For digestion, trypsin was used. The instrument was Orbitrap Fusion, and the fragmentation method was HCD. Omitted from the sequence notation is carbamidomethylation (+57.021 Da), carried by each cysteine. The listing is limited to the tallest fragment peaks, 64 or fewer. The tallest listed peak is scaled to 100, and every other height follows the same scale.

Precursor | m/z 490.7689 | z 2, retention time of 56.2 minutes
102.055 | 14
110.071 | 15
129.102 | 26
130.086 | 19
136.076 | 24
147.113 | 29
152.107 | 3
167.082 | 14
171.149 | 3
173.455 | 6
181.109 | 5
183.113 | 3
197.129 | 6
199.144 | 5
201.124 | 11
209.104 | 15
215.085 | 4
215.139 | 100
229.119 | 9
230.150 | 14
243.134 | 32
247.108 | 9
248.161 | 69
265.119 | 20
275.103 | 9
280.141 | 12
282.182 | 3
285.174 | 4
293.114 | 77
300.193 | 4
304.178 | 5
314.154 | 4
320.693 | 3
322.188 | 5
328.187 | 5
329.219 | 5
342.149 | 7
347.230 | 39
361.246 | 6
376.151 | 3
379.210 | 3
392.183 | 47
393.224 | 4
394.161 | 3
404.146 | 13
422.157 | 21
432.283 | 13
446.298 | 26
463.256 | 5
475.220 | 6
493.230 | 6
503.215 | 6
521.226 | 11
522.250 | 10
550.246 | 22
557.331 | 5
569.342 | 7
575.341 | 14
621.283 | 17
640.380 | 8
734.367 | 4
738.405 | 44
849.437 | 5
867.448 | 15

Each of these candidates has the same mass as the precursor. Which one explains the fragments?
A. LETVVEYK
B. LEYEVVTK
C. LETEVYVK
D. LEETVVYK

LEYEVVTK, option B.

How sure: 0.99
Labelled peaks:
  102.055 imm(E)
  129.102 y1-H2O
  130.086 y1-NH3
  136.076 imm(Y)
  147.113 y1
  171.149 VV-CO internal
  183.113 VT-H2O internal
  199.144 VV internal
  201.124 VT internal
  215.139 a2
  229.119 EV internal
  230.150 y2-H2O
  243.134 b2
  248.161 y2
  265.119 EY-CO internal
  275.103 EY-H2O internal
  282.182 VVT-H2O internal
  293.114 EY internal
  300.193 VVT internal
  328.187 EVV internal
  329.219 y3-H2O
  347.230 y3
  392.183 YEV internal
  404.146 EYE-H2O internal
  422.157 EYE internal
  446.298 y4
  521.226 EYEV internal
  557.331 y5-H2O
  575.341 y5
  738.405 y6
  849.437 y7-H2O
  867.448 y7